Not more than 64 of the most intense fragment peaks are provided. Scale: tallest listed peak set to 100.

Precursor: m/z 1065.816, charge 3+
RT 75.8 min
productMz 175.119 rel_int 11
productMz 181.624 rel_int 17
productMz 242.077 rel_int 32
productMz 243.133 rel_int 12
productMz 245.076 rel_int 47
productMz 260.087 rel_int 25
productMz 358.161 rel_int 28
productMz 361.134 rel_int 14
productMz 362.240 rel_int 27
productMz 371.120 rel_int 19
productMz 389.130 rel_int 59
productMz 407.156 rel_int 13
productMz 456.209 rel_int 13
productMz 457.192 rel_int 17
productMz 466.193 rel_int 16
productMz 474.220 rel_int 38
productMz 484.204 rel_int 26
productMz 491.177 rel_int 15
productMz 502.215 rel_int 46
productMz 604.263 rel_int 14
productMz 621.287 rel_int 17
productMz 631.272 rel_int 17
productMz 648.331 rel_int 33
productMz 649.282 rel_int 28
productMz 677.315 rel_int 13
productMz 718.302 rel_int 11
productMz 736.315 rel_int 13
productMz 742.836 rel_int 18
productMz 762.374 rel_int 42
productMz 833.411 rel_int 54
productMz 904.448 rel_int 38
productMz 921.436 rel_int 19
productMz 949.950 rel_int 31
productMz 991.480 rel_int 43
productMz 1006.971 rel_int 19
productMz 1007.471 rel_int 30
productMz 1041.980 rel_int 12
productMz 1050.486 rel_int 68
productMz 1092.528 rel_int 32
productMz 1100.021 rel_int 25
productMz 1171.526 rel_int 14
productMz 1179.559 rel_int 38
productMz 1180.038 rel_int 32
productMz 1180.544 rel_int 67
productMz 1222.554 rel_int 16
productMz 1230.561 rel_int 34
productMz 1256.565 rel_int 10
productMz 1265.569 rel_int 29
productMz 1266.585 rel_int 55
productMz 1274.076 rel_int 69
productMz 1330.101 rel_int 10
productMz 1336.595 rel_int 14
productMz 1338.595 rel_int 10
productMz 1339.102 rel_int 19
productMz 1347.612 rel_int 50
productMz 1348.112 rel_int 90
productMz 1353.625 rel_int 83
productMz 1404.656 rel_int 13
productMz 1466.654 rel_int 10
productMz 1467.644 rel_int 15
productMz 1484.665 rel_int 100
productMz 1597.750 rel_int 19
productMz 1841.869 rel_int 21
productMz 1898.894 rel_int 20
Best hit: GSDELFSTC(cam)VSNGPFIMSSSTSAANGNDSKK (prob. 0.99)
Matched intensity: 92%; Bond coverage: 23 of 30; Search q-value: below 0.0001; Precursor neutral mass: 3194.426 Da
Fragment matches:
y3^2	181.624
b3-H2O	242.077
int EL	243.133
int DE	245.076
b3	260.087
int DEL	358.161
a4	361.134
y3	362.240
b4-H2O	371.120
b4	389.130
a5	474.220
b5-H2O	484.204
b5	502.215
a6	621.287
b6-H2O	631.272
y6	648.331
b6	649.282
y14^2	677.315
b7-H2O	718.302
b7	736.315
y15^2	742.836
y7	762.374
y8	833.411
y9	904.448
y18^2	921.436
y19^2	949.950
y10	991.480
y20^2	1006.971
y20^2 13C	1007.471
y21-NH3^2	1041.980
y21^2	1050.486
y11	1092.528
y22^2	1100.021
y23-NH3^2	1171.526
y12	1179.559
y23^2	1180.038
y23^2 13C	1180.544
y24^2	1230.561
y25-NH3^2	1265.569
y13	1266.585
y25^2	1274.076
y14-NH3	1336.595
y26-H2O^2	1338.595
y26-NH3^2	1339.102
y26^2	1347.612
y26^2 13C	1348.112
y14	1353.625
y15-H2O	1466.654
y15-NH3	1467.644
y15	1484.665
y16	1597.750
y18	1841.869
y19	1898.894

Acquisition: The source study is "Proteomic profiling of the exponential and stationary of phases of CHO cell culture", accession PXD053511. Sample from Cricetulus griseus. Protease for the digest: trypsin. These are HCD spectra acquired on Orbitrap Eclipse.